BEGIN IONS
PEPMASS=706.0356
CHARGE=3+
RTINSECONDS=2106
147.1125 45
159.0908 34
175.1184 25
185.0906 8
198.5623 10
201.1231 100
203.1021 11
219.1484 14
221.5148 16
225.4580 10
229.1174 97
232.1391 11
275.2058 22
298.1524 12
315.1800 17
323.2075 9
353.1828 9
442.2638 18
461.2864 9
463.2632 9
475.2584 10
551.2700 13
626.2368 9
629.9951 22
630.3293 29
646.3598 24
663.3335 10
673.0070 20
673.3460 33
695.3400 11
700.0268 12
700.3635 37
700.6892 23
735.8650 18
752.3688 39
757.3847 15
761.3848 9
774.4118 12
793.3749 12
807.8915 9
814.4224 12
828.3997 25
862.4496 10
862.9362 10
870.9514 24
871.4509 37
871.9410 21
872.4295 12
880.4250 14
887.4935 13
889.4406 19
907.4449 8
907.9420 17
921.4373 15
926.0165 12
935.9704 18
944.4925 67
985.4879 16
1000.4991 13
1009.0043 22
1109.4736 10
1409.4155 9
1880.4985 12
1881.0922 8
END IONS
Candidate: VEFNIRKPNEGADGQWKK (confidence 99%)
PTMs: none
Elemental formula: C94H146N28O28
Theoretical neutral mass: 2115.0861 Da
Mass error: -0.6 ppm
Matched intensity: 66%
Bonds covered: 11 of 17
Organism: Homo sapiens
Observed mass: 2115.085 Da
Ions assigned: 201.1231: a2, 229.1174: b2, 944.4925: y16(2+), 147.1125: y1, 871.4509: y8-18, 700.3635: precursor-17(3+), 159.0908: immonium W, 673.3460: y17(3+) M+1, 630.3293: y16(3+) M+1, 828.3997: b15(2+), 646.3598: y5, 870.9514: y15(2+), 1009.0043: y17(2+), 275.2058: y2, 629.9951: y16(3+), 673.0070: y17(3+), 889.4406: y8, 935.9704: y16-17(2+), 735.8650: b13(2+), 315.1800: int(WK), 985.4879: b17(2+), 921.4373: b16(2+), 757.3847: y13(2+), 1000.4991: y17-17(2+), 887.4935: b7, 700.0268: precursor-18(3+), 872.4295: y8-17, 814.4224: y7-18, 862.4496: y15-17(2+), 461.2864: y3, 761.3848: y6

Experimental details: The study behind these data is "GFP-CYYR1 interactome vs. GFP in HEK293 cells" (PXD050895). The sample material stems from Homo sapiens. Sample conditions: strain: HEK293; material: cell lysate; extract: GFP-Trap affinity pull-down. The protease here was trypsin. The peptide ions were fragmented by HCD; the mass spectrometer was Q Exactive HF-X.